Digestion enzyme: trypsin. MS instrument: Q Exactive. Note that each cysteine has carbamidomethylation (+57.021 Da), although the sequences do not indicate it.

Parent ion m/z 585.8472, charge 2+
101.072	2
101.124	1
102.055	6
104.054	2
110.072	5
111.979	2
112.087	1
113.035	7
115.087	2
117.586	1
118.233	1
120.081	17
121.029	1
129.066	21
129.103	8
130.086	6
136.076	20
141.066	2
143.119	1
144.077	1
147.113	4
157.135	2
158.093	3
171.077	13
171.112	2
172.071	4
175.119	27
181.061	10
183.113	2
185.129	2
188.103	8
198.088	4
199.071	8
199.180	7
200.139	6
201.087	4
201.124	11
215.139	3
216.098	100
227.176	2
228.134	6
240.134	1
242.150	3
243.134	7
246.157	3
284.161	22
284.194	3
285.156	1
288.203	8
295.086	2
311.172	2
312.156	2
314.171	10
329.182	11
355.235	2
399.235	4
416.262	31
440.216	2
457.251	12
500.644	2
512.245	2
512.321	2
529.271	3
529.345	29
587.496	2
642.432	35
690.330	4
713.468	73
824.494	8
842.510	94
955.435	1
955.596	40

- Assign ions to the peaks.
  b2 = 216.098 | y8 = 842.510 | y7 = 713.468 | y9 = 955.596 | y6 = 642.432 | y4 = 416.262 | y5 = 529.345 | y1 = 175.119 | b3 = 329.182 | int. IEA = 314.171 | a2 = 188.103 | b2-NH3 = 199.071 | y8-H2O = 824.494 | int. IE = 243.134 | int. LI-CO = 199.180 | int. NI-CO = 200.139 | immonium E = 102.055 | int. NI = 228.134 | y4-NH3 = 399.235 | b2-H2O = 198.088 | int. EA = 201.087 | y2 = 246.157 | y1-NH3 = 158.093 | int. GLA = 242.150 | int. IE-CO = 215.139 | int. LI = 227.176 | y5-NH3 = 512.321 | b3-NH3 = 312.156 | int. IG = 171.112 | b3-H2O = 311.172 | b4-H2O = 440.216 | int. AL-CO = 157.135 | int. ALIG = 355.235 | int. AL = 185.129 | immonium R-NH3 = 112.087 | int. IG-CO = 143.119

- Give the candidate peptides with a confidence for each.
  TNIEALIGLAR
Confidence: 0.99

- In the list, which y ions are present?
  y1, y2, y4, y5, y6, y7, y8 and y9.

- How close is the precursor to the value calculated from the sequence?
  The theoretical value, m/z 585.8457, yields a relative error of +2.6 ppm.

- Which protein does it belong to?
  Lipoprotein (TPE_0546, S5ZKE5, Treponema pedis), residues 176 to 186.

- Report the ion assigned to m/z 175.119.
  The ion at m/z 175.119 is y1, corresponding to the last residue (R), charge 1+.